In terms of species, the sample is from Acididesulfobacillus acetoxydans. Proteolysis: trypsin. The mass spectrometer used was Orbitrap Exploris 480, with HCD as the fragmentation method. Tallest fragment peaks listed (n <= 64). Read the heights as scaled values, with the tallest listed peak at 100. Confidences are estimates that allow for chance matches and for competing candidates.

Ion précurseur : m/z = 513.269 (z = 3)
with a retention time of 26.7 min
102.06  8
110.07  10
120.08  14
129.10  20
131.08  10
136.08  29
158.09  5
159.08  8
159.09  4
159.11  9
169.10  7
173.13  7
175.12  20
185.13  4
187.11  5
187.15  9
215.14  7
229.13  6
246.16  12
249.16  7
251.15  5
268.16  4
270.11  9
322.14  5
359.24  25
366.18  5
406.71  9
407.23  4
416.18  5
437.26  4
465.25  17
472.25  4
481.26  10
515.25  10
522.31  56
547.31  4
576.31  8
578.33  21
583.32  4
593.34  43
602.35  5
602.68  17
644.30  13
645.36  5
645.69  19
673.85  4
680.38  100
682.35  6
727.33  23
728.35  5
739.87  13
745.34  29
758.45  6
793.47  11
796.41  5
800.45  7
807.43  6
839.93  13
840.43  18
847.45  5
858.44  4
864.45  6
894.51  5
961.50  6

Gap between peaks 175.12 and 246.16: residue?
Taking the difference yields 71.04, in agreement with alanine (A), residue mass 71.04.

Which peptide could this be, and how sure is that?
#1 GDKDVETLSAYLAR (99%)

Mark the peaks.
Imm-E 102.06, int. SA-CO 131.08, Imm-Y 136.08, y1-NH3 158.09, int. SA 159.08, y1 175.12, int. LA 185.13, int. TL-CO 187.15, int. TL 215.14, y2-NH3 229.13, y2 246.16, int. SAY 322.14, y3 359.24, b4 416.18, b5 515.25, y4 522.31, y5-NH3 576.31, y5 593.34, b6 644.30, y6 680.38, b13²⁺ 682.35, b7-H2O 727.33, b7 745.34, y7 793.47, y8 894.51